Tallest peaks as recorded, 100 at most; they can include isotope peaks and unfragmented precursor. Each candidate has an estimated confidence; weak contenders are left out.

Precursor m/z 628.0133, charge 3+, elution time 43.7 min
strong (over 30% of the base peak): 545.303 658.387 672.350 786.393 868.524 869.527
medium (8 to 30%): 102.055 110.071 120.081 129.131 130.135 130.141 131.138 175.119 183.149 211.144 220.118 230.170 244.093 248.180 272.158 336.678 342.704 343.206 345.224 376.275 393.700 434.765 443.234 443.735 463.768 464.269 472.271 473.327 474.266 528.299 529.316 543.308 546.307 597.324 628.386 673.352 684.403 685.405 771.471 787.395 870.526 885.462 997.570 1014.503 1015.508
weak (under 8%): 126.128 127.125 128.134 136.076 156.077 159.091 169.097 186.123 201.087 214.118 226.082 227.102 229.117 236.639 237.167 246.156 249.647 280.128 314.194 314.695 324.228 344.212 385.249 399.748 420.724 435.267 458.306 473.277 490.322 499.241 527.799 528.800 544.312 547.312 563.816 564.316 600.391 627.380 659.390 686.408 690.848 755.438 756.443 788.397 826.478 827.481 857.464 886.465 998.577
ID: [TMT6plex]-NQAENVEPLLAEVAR [99%]
Modifications: a TMT 6/10/11-plex tag on the N-terminus
Theoretical neutral mass: 1881.0159 Da
Mass error: +1.2 ppm
Share of listed intensity explained: 66%
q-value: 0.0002
Measured neutral mass: 1881.018 Da
Stretches of unproven order: N1-Q2
Explained peaks: 868.524 (y8), 786.393 (b5), 869.527 (y8 M+1), 545.303 (y5), 672.350 (b4), 658.387 (y6), 543.308 (b3), 472.271 (b2), 787.395 (b5 M+1), 183.149 (int PL-CO), 211.144 (int PL), 1014.503 (b7), 102.055 (E immonium), 175.119 (y1), 885.462 (b6), 434.765 (y8++), 997.570 (y9), 771.471 (y7), 131.138 (tag reporter), 230.170 (whole tag), 597.324 (y11-NH3++), 130.141 (tag reporter), 474.266 (y4), 673.352 (b4 M+1), 870.526 (y8 M+2), 1015.508 (b7 M+1), 129.131 (tag reporter), 345.224 (y3), 244.093 (int EN), 546.307 (y5 M+1), 130.135 (tag reporter), 186.123 (int NV-CO), 659.390 (y6 M+1), 126.128 (tag reporter), 435.267 (y8++ M+1), 886.465 (b6 M+1), 544.312 (b3 M+1), 128.134 (tag reporter), 998.577 (y9 M+1), 226.082 (int EN-H2O), 127.125 (tag reporter), 324.228 (int PLL), 214.118 (int NV), 547.312 (y5 M+2), 246.156 (y2), 857.464 (a6), 229.117 (int VE), 473.277 (b2 M+1), 227.102 (int EP), 788.397 (b5 M+2), 201.087 (int AE)

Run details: The origin of the sample is Oceanidesulfovibrio marinus. A sulfate-reducing bacterium isolated from deep-sea cold seep sediment was grown in sulfate-reducing medium with different added sulfur sources (sulfate, thiosulfate, sulfite, sulfide) or incubated in situ at a cold seep versus the laboratory, and its proteome was compared by TMT-labelled quantitative proteomics. The runs are high-pH reverse-phase fractions of a pooled TMT-labelled peptide mixture. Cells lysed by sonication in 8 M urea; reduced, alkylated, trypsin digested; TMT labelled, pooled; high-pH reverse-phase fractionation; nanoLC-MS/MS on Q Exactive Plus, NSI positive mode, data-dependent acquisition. Experimental condition: run type: fraction series; strain: CS1; material: cells. Enzyme: trypsin. The measurements used Q Exactive Plus as the mass spectrometer and HCD for fragmentation.